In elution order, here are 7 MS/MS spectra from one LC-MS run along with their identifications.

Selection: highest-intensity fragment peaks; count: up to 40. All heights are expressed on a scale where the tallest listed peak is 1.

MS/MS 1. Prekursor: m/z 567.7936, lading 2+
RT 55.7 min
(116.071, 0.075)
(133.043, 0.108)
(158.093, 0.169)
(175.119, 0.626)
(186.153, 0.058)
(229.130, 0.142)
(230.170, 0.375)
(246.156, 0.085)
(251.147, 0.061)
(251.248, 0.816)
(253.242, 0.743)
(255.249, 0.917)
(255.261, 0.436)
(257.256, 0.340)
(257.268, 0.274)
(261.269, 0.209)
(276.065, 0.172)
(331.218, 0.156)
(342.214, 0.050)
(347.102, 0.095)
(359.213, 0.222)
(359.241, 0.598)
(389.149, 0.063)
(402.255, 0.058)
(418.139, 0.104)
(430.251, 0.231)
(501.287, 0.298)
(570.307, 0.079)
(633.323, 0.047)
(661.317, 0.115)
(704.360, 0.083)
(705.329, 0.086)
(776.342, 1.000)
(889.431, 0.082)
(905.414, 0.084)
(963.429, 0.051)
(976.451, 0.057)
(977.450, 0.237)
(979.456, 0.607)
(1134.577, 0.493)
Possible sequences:
  [TMT6plex]-EAAC[Carbamidomethyl]DLAR (prob. 0.99)
Error: +2.2 ppm
Specificity: one end was not made by the enzyme
Stretches of unproven order: none
Peak labels:
(116.071, 0.075) "?"
(133.043, 0.108) "immonium C(cam)"
(158.093, 0.169) "y1-NH3"
(175.119, 0.626) "y1"
(186.153, 0.058) "?"
(229.130, 0.142) "y2-NH3"
(230.170, 0.375) "tag ion"
(246.156, 0.085) "y2"
(251.147, 0.061) "?"
(251.248, 0.816) "?"
(253.242, 0.743) "?"
(255.249, 0.917) "?"
(255.261, 0.436) "?"
(257.256, 0.340) "?"
(257.268, 0.274) "?"
(261.269, 0.209) "?"
(276.065, 0.172) "?"
(331.218, 0.156) "a1"
(342.214, 0.050) "y3-NH3"
(347.102, 0.095) "internal AC[Carbamidomethyl]D"
(359.213, 0.222) "b1"
(359.241, 0.598) "y3"
(389.149, 0.063) "internal C[Carbamidomethyl]DL"
(402.255, 0.058) "a2"
(418.139, 0.104) "internal AAC[Carbamidomethyl]D"
(430.251, 0.231) "b2"
(501.287, 0.298) "b3"
(570.307, 0.079) "?"
(633.323, 0.047) "a4"
(661.317, 0.115) "b4"
(704.360, 0.083) "?"
(705.329, 0.086) "y6"
(776.342, 1.000) "b5"
(889.431, 0.082) "b6"
(905.414, 0.084) "?"
(963.429, 0.051) "?"
(976.451, 0.057) "?"
(977.450, 0.237) "?"
(979.456, 0.607) "?"
(1134.577, 0.493) "parent"

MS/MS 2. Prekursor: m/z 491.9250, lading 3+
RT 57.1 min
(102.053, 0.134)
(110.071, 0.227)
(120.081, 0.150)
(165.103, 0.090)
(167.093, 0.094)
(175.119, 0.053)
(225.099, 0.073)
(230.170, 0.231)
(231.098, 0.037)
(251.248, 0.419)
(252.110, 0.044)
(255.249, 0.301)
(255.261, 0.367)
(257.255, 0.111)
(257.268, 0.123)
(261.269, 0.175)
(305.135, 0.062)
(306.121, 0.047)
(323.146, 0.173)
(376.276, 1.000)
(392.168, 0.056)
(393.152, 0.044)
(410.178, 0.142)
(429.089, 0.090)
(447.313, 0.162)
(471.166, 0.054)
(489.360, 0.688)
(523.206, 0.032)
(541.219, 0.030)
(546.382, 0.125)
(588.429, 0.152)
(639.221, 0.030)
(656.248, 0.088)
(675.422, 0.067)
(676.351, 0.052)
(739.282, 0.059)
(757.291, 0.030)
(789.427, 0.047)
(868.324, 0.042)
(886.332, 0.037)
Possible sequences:
  ANHSMDTEVIK[TMT6plex] (prob. 0.99)
Error: +2.4 ppm
Stretches of unproven order: A1-H3
Peak labels:
(102.053, 0.134) "?"
(110.071, 0.227) "immonium H"
(120.081, 0.150) "?"
(165.103, 0.090) "?"
(167.093, 0.094) "?"
(175.119, 0.053) "?"
(225.099, 0.073) "internal HS"
(230.170, 0.231) "tag ion"
(231.098, 0.037) "internal TE"
(251.248, 0.419) "?"
(252.110, 0.044) "internal NH"
(255.249, 0.301) "?"
(255.261, 0.367) "?"
(257.255, 0.111) "?"
(257.268, 0.123) "?"
(261.269, 0.175) "?"
(305.135, 0.062) "b3-H2O"
(306.121, 0.047) "b3-NH3"
(323.146, 0.173) "b3"
(376.276, 1.000) "y1"
(392.168, 0.056) "b4-H2O"
(393.152, 0.044) "b4-NH3"
(410.178, 0.142) "b4"
(429.089, 0.090) "?"
(447.313, 0.162) "?"
(471.166, 0.054) "internal HSMD"
(489.360, 0.688) "y2"
(523.206, 0.032) "b5-H2O"
(541.219, 0.030) "b5"
(546.382, 0.125) "?"
(588.429, 0.152) "y3"
(639.221, 0.030) "b6-NH3"
(656.248, 0.088) "b6"
(675.422, 0.067) "?"
(676.351, 0.052) "?"
(739.282, 0.059) "b7-H2O"
(757.291, 0.030) "b7"
(789.427, 0.047) "?"
(868.324, 0.042) "b8-H2O"
(886.332, 0.037) "b8"

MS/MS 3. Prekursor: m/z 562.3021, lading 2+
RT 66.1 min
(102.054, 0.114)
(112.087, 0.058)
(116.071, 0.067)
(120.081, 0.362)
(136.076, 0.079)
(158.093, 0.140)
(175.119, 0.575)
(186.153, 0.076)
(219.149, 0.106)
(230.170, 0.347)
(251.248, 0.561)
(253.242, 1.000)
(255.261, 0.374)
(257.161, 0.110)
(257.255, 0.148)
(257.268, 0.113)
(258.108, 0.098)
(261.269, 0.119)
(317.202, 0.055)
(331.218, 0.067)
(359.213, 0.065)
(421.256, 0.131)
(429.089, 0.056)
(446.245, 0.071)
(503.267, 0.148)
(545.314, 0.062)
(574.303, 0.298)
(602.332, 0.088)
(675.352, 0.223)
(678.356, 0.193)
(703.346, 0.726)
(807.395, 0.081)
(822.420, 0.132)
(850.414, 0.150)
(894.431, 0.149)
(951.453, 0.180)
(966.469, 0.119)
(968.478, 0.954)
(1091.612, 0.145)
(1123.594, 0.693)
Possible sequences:
  [TMT6plex]-SEGAEFVR (prob. 0.99)
Error: +2.2 ppm
Protein: phosphoenolpyruvate carboxykinase (GTP) (A0A3Q2FEZ2)
Protein's organism: Cyprinodon variegatus
Specificity: one end was not made by the enzyme
Stretches of unproven order: none
Peak labels:
(102.054, 0.114) "immonium E"
(112.087, 0.058) "immonium R-NH3"
(116.071, 0.067) "?"
(120.081, 0.362) "immonium F"
(136.076, 0.079) "?"
(158.093, 0.140) "y1-NH3"
(175.119, 0.575) "y1"
(186.153, 0.076) "?"
(219.149, 0.106) "?"
(230.170, 0.347) "tag ion"
(251.248, 0.561) "?"
(253.242, 1.000) "?"
(255.261, 0.374) "?"
(257.161, 0.110) "y2-NH3"
(257.255, 0.148) "?"
(257.268, 0.113) "?"
(258.108, 0.098) "internal EGA"
(261.269, 0.119) "?"
(317.202, 0.055) "b1"
(331.218, 0.067) "?"
(359.213, 0.065) "?"
(421.256, 0.131) "y3"
(429.089, 0.056) "?"
(446.245, 0.071) "b2"
(503.267, 0.148) "b3"
(545.314, 0.062) "?"
(574.303, 0.298) "b4"
(602.332, 0.088) "?"
(675.352, 0.223) "a5"
(678.356, 0.193) "y6"
(703.346, 0.726) "b5"
(807.395, 0.081) "y7"
(822.420, 0.132) "a6"
(850.414, 0.150) "b6"
(894.431, 0.149) "?"
(951.453, 0.180) "?"
(966.469, 0.119) "?"
(968.478, 0.954) "?"
(1091.612, 0.145) "?"
(1123.594, 0.693) "parent"

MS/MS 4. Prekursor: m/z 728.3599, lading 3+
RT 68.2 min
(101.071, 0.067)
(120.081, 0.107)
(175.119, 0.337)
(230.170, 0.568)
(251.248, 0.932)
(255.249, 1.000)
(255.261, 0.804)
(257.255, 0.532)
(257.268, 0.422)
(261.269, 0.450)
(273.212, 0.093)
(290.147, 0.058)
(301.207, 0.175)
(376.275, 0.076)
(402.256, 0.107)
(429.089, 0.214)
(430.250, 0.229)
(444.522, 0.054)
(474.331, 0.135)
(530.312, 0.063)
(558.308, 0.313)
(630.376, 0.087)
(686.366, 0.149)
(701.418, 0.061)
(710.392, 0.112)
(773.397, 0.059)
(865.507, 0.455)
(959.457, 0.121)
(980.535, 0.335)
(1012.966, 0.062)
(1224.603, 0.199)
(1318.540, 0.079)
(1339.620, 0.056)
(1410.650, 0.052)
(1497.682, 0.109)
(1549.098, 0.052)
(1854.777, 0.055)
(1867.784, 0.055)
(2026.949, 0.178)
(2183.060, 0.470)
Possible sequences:
  [TMT6plex]-AEQQSADEDDFAK[TMT6plex]DR (prob. 0.99)
Error: +1.6 ppm
Protein: Aspartate--tRNA ligase, cytoplasmic (A0A3Q2CH56)
Protein's organism: Cyprinodon variegatus
Specificity: one end was not made by the enzyme
Stretches of unproven order: E8-D9, F11-K13
Peak labels:
(101.071, 0.067) "immonium Q"
(120.081, 0.107) "immonium F"
(175.119, 0.337) "y1"
(230.170, 0.568) "tag ion"
(251.248, 0.932) "?"
(255.249, 1.000) "?"
(255.261, 0.804) "?"
(257.255, 0.532) "?"
(257.268, 0.422) "?"
(261.269, 0.450) "?"
(273.212, 0.093) "a1"
(290.147, 0.058) "y2"
(301.207, 0.175) "b1"
(376.275, 0.076) "?"
(402.256, 0.107) "a2"
(429.089, 0.214) "?"
(430.250, 0.229) "b2"
(444.522, 0.054) "?"
(474.331, 0.135) "?"
(530.312, 0.063) "a3"
(558.308, 0.313) "b3"
(630.376, 0.087) "y3-NH3"
(686.366, 0.149) "b4"
(701.418, 0.061) "y4-NH3"
(710.392, 0.112) "?"
(773.397, 0.059) "b5"
(865.507, 0.455) "y5"
(959.457, 0.121) "b7"
(980.535, 0.335) "y6"
(1012.966, 0.062) "?"
(1224.603, 0.199) "y8"
(1318.540, 0.079) "?"
(1339.620, 0.056) "y9"
(1410.650, 0.052) "?"
(1497.682, 0.109) "y11"
(1549.098, 0.052) "?"
(1854.777, 0.055) "?"
(1867.784, 0.055) "?"
(2026.949, 0.178) "?"
(2183.060, 0.470) "parent"

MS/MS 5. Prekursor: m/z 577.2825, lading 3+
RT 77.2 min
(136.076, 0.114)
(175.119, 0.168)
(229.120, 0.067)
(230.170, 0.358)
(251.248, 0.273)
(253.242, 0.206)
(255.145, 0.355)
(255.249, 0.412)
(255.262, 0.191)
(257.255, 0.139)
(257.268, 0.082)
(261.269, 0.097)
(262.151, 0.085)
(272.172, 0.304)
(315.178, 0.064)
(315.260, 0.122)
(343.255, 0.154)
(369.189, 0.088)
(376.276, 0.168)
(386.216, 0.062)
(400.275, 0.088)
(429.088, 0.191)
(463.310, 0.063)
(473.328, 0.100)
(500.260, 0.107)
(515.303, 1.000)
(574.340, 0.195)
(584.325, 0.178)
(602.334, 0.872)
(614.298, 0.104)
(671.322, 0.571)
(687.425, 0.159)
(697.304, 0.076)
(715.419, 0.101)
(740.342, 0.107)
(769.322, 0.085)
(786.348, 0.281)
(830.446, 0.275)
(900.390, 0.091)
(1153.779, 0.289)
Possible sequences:
  [TMT6plex]-IGDSLDNN[Deamidated]GNNNPR (prob. 0.90)
Error: +1.5 ppm
Stretches of unproven order: none
Peak labels:
(136.076, 0.114) "?"
(175.119, 0.168) "y1"
(229.120, 0.067) "internal LD"
(230.170, 0.358) "tag ion"
(251.248, 0.273) "?"
(253.242, 0.206) "?"
(255.145, 0.355) "y2-NH3"
(255.249, 0.412) "?"
(255.262, 0.191) "?"
(257.255, 0.139) "?"
(257.268, 0.082) "?"
(261.269, 0.097) "?"
(262.151, 0.085) "?"
(272.172, 0.304) "y2"
(315.178, 0.064) "?"
(315.260, 0.122) "a1"
(343.255, 0.154) "b1"
(369.189, 0.088) "y3-NH3"
(376.276, 0.168) "?"
(386.216, 0.062) "y3"
(400.275, 0.088) "b2"
(429.088, 0.191) "?"
(463.310, 0.063) "?"
(473.328, 0.100) "?"
(500.260, 0.107) "y4"
(515.303, 1.000) "b3"
(574.340, 0.195) "a4"
(584.325, 0.178) "b4-H2O"
(602.334, 0.872) "b4"
(614.298, 0.104) "y5"
(671.322, 0.571) "y6"
(687.425, 0.159) "a5"
(697.304, 0.076) "?"
(715.419, 0.101) "b5"
(740.342, 0.107) "?"
(769.322, 0.085) "y7-NH3"
(786.348, 0.281) "y7"
(830.446, 0.275) "b6"
(900.390, 0.091) "y8"
(1153.779, 0.289) "?"

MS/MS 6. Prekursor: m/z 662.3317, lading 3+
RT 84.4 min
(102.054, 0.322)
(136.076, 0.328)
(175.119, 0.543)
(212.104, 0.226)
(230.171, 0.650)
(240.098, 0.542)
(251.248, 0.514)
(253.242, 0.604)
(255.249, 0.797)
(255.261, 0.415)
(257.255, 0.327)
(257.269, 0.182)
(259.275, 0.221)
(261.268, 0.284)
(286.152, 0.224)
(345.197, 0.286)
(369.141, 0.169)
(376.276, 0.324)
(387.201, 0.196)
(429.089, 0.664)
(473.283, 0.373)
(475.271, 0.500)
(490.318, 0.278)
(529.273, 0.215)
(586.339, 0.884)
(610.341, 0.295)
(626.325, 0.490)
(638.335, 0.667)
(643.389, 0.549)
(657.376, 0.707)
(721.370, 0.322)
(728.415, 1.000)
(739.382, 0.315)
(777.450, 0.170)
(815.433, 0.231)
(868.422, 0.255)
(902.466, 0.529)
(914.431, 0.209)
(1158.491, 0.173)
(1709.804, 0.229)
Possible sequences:
  [TMT6plex]-LQDAAVEDGGSSPAAPDR (prob. 0.99)
Error: +1.6 ppm
Protein: Hemopexin (A0A3Q2CMJ7)
Protein's organism: Cyprinodon variegatus
Specificity: one end was not made by the enzyme
Stretches of unproven order: L1-D3, E7-D8, G9-S12, P16-D17
Peak labels:
(102.054, 0.322) "immonium E"
(136.076, 0.328) "?"
(175.119, 0.543) "y1"
(212.104, 0.226) "?"
(230.171, 0.650) "tag ion"
(240.098, 0.542) "?"
(251.248, 0.514) "?"
(253.242, 0.604) "?"
(255.249, 0.797) "?"
(255.261, 0.415) "?"
(257.255, 0.327) "?"
(257.269, 0.182) "?"
(259.275, 0.221) "?"
(261.268, 0.284) "?"
(286.152, 0.224) "?"
(345.197, 0.286) "?"
(369.141, 0.169) "?"
(376.276, 0.324) "?"
(387.201, 0.196) "y3"
(429.089, 0.664) "?"
(473.283, 0.373) "?"
(475.271, 0.500) "?"
(490.318, 0.278) "?"
(529.273, 0.215) "y5"
(586.339, 0.884) "b3"
(610.341, 0.295) "?"
(626.325, 0.490) "y6"
(638.335, 0.667) "?"
(643.389, 0.549) "?"
(657.376, 0.707) "b4"
(721.370, 0.322) "?"
(728.415, 1.000) "b5"
(739.382, 0.315) "?"
(777.450, 0.170) "?"
(815.433, 0.231) "?"
(868.422, 0.255) "?"
(902.466, 0.529) "?"
(914.431, 0.209) "y10"
(1158.491, 0.173) "y12"
(1709.804, 0.229) "?"

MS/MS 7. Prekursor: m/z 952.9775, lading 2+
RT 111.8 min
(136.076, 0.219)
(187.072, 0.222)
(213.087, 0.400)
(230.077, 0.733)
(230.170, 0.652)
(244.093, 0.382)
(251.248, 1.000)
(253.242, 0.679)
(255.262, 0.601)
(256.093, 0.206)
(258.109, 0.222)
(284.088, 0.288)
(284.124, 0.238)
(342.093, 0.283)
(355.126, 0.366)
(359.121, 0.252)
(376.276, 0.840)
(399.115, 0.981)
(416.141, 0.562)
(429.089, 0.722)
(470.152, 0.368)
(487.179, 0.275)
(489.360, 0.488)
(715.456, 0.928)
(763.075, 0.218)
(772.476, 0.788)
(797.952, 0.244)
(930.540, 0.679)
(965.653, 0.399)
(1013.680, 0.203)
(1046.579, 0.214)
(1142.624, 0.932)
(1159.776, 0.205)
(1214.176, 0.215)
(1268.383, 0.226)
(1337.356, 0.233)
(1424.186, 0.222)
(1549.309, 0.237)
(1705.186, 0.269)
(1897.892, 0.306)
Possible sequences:
  DNEGALYPDGTGPELK[TMT6plex] (prob. 0.98)
Error: +2.0 ppm
Protein: ferroxidase (A0A3Q2CWC1)
Protein's organism: Cyprinodon variegatus
Stretches of unproven order: D1-N2, L6-Y7, P8-D9, G10-T11, P13-E14
Peak labels:
(136.076, 0.219) "immonium Y"
(187.072, 0.222) "internal EG"
(213.087, 0.400) "internal PD"
(230.077, 0.733) "b2"
(230.170, 0.652) "tag ion"
(244.093, 0.382) "internal NE"
(251.248, 1.000) "?"
(253.242, 0.679) "?"
(255.262, 0.601) "?"
(256.093, 0.206) "?"
(258.109, 0.222) "internal EGA"
(284.088, 0.288) "?"
(284.124, 0.238) "internal GPE"
(342.093, 0.283) "b3-NH3"
(355.126, 0.366) "?"
(359.121, 0.252) "b3"
(376.276, 0.840) "y1"
(399.115, 0.981) "b4-NH3"
(416.141, 0.562) "b4"
(429.089, 0.722) "?"
(470.152, 0.368) "b5-NH3"
(487.179, 0.275) "b5"
(489.360, 0.488) "y2"
(715.456, 0.928) "y4"
(763.075, 0.218) "?"
(772.476, 0.788) "y5"
(797.952, 0.244) "?"
(930.540, 0.679) "y7"
(965.653, 0.399) "?"
(1013.680, 0.203) "?"
(1046.579, 0.214) "?"
(1142.624, 0.932) "y9"
(1159.776, 0.205) "?"
(1214.176, 0.215) "?"
(1268.383, 0.226) "?"
(1337.356, 0.233) "?"
(1424.186, 0.222) "?"
(1549.309, 0.237) "?"
(1705.186, 0.269) "?"
(1897.892, 0.306) "?"

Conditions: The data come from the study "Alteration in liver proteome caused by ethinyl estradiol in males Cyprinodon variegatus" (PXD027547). Origin (species): Cyprinodon variegatus. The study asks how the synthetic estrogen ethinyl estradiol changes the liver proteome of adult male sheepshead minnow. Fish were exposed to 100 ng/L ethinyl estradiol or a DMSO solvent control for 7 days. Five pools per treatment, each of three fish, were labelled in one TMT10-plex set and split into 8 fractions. Sample conditions: run type: fraction series; material: liver; sex: male; TMT mix: 5 ethinyl estradiol 100 ng/L pools and 5 solvent control (DMSO) pools; time: 7 days exposure. Proteins were digested with trypsin. Analysis was carried out on LTQ Orbitrap Elite.